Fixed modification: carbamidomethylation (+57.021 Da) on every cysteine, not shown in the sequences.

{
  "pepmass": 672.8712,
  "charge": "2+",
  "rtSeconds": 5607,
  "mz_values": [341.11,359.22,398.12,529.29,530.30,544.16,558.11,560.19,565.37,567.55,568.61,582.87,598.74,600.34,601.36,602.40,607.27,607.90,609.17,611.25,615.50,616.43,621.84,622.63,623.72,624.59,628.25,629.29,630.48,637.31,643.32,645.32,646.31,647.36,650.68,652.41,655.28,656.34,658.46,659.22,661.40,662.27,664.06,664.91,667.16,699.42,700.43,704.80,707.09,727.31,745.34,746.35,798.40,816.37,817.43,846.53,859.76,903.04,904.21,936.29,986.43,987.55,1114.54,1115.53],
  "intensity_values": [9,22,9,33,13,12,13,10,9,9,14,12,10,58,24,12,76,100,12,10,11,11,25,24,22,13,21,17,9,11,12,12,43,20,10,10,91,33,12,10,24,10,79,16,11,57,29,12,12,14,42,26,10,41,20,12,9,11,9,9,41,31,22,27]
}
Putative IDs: {"TTTGDGIVAGLQVL": "90%"}
Modifications: none
Theoretical neutral mass: 1343.7296 Da
Explained intensity: 44%
Backbone bonds with an ion: 5 of 13
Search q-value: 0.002
Species: Escherichia coli
Observed mass: 1343.728 Da
Peak annotations: 359.22 y3; 529.29 y5; 530.30 y5 iso1; 600.34 y6; 601.36 y6 iso1; 628.25 b7-H2O; 646.31 b7; 647.36 b7 iso1; 664.06 p-H2O 2+; 699.42 y7; 700.43 y7 iso1; 727.31 b8-H2O; 745.34 b8; 746.35 b8 iso1; 798.40 b9-H2O; 816.37 b9; 817.43 b9 iso1; 986.43 b11; 987.55 b11 iso1; 1114.54 b12

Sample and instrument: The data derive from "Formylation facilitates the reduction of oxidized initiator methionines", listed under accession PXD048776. Taxonomy: Escherichia coli. The study asks how formylation or acetylation of initiator methionines affects their oxidation and their enzymatic reduction by methionine sulfoxide reductases. These two runs appear to be in vitro assays of a formylated MobB N-terminal substrate reduced by MsrA or by MsrB. Sample details: method: C18 nanoLC, Orbitrap Fusion Lumos, positive mode, DDA CID. The protein sample was treated with trypsin for digestion. Tandem mass spectra were obtained by CID. MS2 resolution: low (0.5 m/z tolerance).